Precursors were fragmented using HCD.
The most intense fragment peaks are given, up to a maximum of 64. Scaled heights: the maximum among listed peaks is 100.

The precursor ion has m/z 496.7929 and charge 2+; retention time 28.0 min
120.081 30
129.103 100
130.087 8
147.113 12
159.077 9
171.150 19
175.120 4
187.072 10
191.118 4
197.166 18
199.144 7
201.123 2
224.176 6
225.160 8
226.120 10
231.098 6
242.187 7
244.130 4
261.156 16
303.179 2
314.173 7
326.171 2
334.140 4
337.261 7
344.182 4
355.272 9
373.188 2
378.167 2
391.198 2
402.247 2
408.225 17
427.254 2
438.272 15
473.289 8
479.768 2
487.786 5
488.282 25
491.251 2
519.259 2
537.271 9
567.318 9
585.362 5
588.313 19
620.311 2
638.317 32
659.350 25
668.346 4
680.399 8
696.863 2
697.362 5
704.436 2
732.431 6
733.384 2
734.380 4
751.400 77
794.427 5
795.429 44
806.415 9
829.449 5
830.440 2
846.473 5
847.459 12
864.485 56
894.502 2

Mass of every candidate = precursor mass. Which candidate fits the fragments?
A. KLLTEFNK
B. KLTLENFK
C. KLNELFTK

A - KLLTEFNK. b and y ions that find a matching peak: 12 for A, 8 for B and 5 for C.

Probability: 99%
Fragment matches:
  147.113 y1
  261.156 y2
  408.225 y3
  537.271 y4
  638.317 y5
  751.400 y6
  864.485 y7
  242.187 b2
  355.272 b3
  585.362 b5
  732.431 b6
  846.473 b7
  129.103 y1-H2O
  130.087 y1-NH3
  244.130 y2-NH3
  391.198 y3-NH3
  519.259 y4-H2O
  620.311 y5-H2O
  733.384 y6-H2O
  734.380 y6-NH3
  847.459 y7-NH3
  224.176 b2-H2O
  225.160 b2-NH3
  337.261 b3-H2O
  829.449 b7-NH3
  704.436 a6
  487.786 parent-H2O^2+
  488.282 parent-NH3^2+
  231.098 internal TE
  326.171 internal LTE-H2O
  344.182 internal LTE
  378.167 internal TEF
  491.251 internal LTEF
  120.081 immonium F